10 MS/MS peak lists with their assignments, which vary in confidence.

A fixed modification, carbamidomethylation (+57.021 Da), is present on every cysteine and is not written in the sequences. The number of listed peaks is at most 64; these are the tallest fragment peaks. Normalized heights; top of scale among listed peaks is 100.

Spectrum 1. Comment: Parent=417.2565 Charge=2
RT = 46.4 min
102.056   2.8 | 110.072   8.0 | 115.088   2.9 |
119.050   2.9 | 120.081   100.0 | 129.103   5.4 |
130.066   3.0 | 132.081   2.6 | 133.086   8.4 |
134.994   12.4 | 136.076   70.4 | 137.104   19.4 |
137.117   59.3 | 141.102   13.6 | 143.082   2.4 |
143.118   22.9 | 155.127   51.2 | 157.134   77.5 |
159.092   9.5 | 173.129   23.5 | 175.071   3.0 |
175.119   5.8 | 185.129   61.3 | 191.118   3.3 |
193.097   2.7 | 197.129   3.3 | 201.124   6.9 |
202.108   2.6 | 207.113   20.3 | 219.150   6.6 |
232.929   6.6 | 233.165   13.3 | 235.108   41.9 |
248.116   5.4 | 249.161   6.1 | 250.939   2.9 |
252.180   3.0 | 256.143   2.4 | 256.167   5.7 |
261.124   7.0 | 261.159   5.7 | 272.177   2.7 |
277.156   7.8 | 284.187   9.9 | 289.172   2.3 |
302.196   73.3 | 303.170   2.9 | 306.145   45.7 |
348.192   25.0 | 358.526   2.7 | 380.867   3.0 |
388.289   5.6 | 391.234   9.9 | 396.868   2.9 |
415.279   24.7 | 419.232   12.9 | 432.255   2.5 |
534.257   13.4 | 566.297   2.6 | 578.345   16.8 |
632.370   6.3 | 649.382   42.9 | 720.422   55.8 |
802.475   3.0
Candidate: IAAYLFK(+8) [secure]
Peak annotations:
  115.088 int(AA-CO)
  120.081 immonium F
  136.076 immonium Y
  137.117 y1-H2O
  143.082 int(AA)
  155.127 y1
  157.134 a2
  185.129 b2
  207.113 int(AY-CO)
  233.165 int(LF-CO)
  235.108 int(AY)
  249.161 int(YL-CO)
  256.167 b3
  261.159 int(LF)
  277.156 int(YL)
  284.187 y2-H2O
  302.196 y2
  306.145 int(AAY)
  348.192 int(AYL)
  391.234 a4
  415.279 y3
  419.232 b4
  578.345 y4
  649.382 y5
  720.422 y6

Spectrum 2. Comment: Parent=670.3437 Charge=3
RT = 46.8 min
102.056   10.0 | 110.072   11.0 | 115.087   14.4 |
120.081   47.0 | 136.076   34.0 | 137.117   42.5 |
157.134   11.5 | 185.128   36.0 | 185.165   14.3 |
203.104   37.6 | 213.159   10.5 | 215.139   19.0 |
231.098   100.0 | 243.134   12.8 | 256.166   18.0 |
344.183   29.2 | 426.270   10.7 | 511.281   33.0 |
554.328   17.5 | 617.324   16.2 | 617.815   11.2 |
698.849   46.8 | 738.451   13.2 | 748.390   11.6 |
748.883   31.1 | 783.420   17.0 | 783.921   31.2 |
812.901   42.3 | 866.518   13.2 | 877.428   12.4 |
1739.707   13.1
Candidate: AALEEVYPDLTPEETR(+10)R(+10) [probable]
Peak annotations:
  102.056 immonium E
  115.087 a2
  136.076 immonium Y
  185.128 y1
  256.166 b3
  511.281 y8^2+
  617.324 y10^2+
  698.849 y11^2+
  748.390 y12^2+
  812.901 y13^2+
  877.428 y14^2+

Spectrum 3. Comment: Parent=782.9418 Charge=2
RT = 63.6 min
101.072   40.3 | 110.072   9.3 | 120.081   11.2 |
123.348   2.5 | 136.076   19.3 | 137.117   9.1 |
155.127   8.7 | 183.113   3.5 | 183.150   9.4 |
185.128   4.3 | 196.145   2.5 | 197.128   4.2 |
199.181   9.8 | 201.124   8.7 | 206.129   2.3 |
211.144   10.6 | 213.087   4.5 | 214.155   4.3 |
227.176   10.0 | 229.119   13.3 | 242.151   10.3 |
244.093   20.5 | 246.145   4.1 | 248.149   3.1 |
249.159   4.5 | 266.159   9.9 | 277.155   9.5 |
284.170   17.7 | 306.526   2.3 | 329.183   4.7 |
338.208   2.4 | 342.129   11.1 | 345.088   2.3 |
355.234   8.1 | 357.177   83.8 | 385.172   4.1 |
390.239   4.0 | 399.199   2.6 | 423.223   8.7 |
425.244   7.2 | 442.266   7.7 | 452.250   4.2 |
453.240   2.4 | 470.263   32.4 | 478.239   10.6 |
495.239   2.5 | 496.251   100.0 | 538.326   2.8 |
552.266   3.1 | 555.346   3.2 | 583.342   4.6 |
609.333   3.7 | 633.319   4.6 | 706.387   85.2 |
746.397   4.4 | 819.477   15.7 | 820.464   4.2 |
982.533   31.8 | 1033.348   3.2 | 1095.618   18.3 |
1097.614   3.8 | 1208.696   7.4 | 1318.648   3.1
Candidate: LDQLIYIPLPDEK(+8) [secure]
Peak annotations:
  101.072 immonium Q
  136.076 immonium Y
  137.117 y1-H2O
  155.127 y1
  183.150 int(IP-CO)
  199.181 int(LI-CO)
  201.124 a2
  211.144 int(IP)
  213.087 int(PD)
  214.155 int(QL-CO)
  227.176 int(LI)
  229.119 b2
  242.151 int(QL)
  244.093 int(DQ)
  249.159 int(IY-CO)
  266.159 y2-H2O
  277.155 int(IY)
  284.170 y2
  329.183 a3
  342.129 int(PDE)
  355.234 int(QLI)
  357.177 b3
  390.239 int(LIY)
  399.199 y3
  423.223 int(PLPD)
  442.266 a4
  452.250 b4-H2O
  453.240 b4-NH3
  470.263 b4
  478.239 y4-H2O
  496.251 y4
  552.266 int(PLPDE)
  583.342 b5
  609.333 y5
  706.387 y6
  819.477 y7
  982.533 y8
  1095.618 y9
  1208.696 y10

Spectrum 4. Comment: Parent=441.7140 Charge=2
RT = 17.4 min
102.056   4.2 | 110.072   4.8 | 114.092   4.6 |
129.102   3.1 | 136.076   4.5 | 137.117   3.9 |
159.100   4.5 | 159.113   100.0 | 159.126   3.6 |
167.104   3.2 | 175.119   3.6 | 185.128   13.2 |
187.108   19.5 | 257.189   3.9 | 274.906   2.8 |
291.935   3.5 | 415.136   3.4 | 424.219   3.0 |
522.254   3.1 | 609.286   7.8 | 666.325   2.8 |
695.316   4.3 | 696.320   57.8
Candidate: SVSSSSYR(+10) [secure]
Peak annotations:
  136.076 immonium Y
  159.113 a2
  185.128 y1
  187.108 b2
  522.254 y4
  609.286 y5
  696.320 y6

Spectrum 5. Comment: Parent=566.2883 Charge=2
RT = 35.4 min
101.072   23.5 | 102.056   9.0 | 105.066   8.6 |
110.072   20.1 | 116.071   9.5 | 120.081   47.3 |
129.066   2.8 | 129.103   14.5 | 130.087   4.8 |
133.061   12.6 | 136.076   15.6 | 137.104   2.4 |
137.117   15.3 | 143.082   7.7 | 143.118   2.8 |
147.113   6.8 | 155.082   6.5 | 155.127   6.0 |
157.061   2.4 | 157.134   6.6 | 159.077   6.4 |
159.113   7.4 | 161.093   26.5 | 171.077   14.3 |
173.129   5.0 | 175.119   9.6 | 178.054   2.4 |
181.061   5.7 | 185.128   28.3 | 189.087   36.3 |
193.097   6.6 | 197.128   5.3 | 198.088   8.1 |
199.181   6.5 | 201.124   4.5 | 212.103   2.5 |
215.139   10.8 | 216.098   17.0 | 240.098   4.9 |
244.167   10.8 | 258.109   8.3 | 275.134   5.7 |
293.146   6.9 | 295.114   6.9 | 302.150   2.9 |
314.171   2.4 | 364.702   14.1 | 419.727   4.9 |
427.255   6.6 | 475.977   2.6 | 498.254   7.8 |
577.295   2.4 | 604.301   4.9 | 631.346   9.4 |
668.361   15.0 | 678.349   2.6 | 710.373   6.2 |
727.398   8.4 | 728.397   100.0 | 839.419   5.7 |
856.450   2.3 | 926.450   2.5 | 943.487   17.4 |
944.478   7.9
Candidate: TSSQPGFLER(+10) [secure]
Peak annotations:
  101.072 immonium Q
  102.056 immonium E
  120.081 immonium F
  155.082 int(PG)
  161.093 a2
  171.077 b2-H2O
  185.128 y1
  189.087 b2
  198.088 int(SQ-H2O)
  216.098 int(SQ)
  258.109 b3-H2O
  302.150 int(PGF)
  314.171 y2
  364.702 y6^2+
  419.727 y7-H2O^2+
  427.255 y3
  631.346 y5
  728.397 y6
  856.450 y7
  943.487 y8

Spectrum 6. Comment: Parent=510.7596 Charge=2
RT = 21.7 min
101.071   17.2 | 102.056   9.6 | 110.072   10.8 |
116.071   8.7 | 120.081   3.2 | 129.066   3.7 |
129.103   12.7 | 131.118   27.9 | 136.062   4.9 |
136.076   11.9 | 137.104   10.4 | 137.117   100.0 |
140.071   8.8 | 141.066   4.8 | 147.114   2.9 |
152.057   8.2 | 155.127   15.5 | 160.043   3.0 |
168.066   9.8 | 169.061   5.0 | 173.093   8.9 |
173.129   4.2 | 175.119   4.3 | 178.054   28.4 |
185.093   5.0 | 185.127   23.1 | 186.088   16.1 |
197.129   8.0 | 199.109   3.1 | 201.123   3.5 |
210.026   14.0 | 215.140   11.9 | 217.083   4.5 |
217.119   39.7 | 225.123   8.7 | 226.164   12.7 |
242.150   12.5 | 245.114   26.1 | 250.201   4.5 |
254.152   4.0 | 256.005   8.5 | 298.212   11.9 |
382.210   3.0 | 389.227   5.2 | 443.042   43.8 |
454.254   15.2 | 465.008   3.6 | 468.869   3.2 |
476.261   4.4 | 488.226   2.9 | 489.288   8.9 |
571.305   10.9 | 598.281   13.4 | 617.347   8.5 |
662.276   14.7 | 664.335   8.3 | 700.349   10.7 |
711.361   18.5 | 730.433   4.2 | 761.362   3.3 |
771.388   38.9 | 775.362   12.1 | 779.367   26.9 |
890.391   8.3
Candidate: LQDTSSYAK(+8) [probable]
Peak annotations:
  101.071 immonium Q
  136.076 immonium Y
  137.117 y1-H2O
  155.127 y1
  225.123 b2-NH3
  226.164 y2
  242.150 b2
  389.227 y3
  476.261 y4
  664.335 y6
  761.362 y7-H2O
  779.367 y7
  890.391 y8-NH3

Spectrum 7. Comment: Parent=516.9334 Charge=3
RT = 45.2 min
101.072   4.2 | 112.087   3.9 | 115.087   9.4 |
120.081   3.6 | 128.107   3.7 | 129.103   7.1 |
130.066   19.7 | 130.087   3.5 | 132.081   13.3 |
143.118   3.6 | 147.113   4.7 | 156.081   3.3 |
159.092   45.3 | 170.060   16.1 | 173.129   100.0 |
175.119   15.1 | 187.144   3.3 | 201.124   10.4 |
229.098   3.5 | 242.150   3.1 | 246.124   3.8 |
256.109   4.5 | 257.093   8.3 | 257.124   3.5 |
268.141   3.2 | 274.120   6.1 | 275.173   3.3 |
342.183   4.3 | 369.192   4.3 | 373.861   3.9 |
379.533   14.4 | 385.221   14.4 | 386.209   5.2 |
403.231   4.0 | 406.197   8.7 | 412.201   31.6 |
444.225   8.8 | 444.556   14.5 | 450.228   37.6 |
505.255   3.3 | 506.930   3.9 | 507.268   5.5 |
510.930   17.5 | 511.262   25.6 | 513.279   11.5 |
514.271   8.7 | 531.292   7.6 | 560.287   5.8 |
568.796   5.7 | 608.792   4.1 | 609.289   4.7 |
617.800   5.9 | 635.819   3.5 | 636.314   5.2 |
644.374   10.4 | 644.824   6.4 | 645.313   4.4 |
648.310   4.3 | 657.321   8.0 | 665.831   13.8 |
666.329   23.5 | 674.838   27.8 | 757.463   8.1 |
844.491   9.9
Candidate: no peptide assigned

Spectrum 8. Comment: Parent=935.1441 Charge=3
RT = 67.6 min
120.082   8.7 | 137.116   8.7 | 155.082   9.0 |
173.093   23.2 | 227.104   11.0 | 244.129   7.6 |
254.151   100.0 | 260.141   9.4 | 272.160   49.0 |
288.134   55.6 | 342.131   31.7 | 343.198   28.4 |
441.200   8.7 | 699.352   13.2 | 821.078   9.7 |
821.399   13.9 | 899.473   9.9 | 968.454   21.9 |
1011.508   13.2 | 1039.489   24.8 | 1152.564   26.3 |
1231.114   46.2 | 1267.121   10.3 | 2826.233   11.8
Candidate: ATVAPEDVSEVIFGHVLAAGCGQNPVR(+10) [uncertain]
Peak annotations:
  120.082 immonium F
  155.082 b2-H2O
  173.093 b2
  227.104 int(PE)
  254.151 b3-H2O
  272.160 b3
  342.131 int(PED)
  343.198 b4
  441.200 int(PEDV)
  968.454 y9
  1039.489 y10
  1152.564 y11
  1231.114 y23^2+

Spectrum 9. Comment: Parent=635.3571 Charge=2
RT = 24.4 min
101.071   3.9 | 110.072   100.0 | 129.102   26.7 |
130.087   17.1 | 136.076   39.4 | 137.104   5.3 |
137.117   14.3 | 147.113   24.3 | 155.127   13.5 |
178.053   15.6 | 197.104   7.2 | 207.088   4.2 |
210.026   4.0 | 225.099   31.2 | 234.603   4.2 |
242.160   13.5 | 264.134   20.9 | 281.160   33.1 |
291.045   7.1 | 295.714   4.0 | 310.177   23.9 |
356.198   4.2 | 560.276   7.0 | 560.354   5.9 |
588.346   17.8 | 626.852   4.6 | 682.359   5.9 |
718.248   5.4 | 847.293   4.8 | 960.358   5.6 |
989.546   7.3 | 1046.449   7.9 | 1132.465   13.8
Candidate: NR(+10)PPLPAGTNSK(+8) [probable]
Peak annotations:
  137.117 y1-H2O
  155.127 y1
  242.160 y2
  264.134 b2-NH3
  281.160 b2
  356.198 y3
  560.354 a5
  588.346 b5
  626.852 parent-NH3^2+
  682.359 y7
  989.546 y10

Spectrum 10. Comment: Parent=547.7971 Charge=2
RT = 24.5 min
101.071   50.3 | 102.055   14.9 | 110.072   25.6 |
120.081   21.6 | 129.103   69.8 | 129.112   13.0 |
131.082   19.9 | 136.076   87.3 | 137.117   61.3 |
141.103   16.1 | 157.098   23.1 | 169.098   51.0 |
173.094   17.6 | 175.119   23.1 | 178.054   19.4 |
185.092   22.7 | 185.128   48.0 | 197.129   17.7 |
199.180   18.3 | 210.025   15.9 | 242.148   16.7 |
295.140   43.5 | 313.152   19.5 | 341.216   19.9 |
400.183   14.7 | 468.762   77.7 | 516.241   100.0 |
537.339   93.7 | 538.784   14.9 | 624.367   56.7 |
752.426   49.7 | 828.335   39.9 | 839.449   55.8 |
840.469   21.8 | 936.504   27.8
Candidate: GTPSQSPVVGR(+10) [secure]
Peak annotations:
  101.071 immonium Q
  131.082 a2
  185.128 y1
  242.148 y2
  295.140 int(PSQ-H2O)
  313.152 int(PSQ)
  341.216 y3
  400.183 int(PSQS)
  468.762 y9^2+
  537.339 y5
  538.784 parent-H2O^2+
  624.367 y6
  752.426 y7
  839.449 y8
  936.504 y9

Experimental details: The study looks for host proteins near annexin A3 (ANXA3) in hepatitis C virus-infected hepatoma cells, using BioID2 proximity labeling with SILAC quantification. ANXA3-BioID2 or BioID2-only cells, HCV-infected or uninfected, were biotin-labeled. Proteins were proteolysed with trypsin. How were the spectra acquired? On Q Exactive, using HCD.